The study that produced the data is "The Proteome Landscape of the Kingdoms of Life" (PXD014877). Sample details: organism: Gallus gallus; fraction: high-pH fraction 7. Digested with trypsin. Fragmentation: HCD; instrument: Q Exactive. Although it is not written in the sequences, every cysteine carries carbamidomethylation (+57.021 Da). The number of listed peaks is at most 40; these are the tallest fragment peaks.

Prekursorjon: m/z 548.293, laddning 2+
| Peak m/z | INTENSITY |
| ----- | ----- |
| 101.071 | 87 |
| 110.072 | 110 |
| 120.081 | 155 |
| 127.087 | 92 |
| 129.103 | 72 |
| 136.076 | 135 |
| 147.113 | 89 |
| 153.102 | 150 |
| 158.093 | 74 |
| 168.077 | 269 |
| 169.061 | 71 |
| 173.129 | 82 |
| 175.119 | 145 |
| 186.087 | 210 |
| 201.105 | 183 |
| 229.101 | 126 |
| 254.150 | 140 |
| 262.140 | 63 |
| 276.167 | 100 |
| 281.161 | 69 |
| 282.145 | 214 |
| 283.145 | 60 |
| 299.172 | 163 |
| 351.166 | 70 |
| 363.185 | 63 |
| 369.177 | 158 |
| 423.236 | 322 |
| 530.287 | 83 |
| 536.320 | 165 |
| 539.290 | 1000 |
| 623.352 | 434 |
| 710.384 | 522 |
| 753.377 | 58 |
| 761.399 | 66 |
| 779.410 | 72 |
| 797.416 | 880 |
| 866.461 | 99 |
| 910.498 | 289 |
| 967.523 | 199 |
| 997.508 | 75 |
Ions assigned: y1 +R 175.12, y2 +T 276.17, y3 +F 423.24, y4 +I 536.32, y5 +S 623.35, y6 +S 710.38, y7 +S 797.42, y8 +L 910.50, y9 +G 967.52, b2 +QG 186.09, b3 +L 299.17, y7-18 779.41, b2-18 168.08, b2-17 169.06, b3-18 281.16, b3-17 282.15, b4-17 369.18, a1 101.07, a2 158.09, precursor-18^2+ 539.29, immonium F 120.08
Assignment: QGLSSSIFTR
Assignment confidence: very strong
Share of listed intensity explained: 75% | Observed mass: 1094.571 Da | Order not fixed by the main ion series: none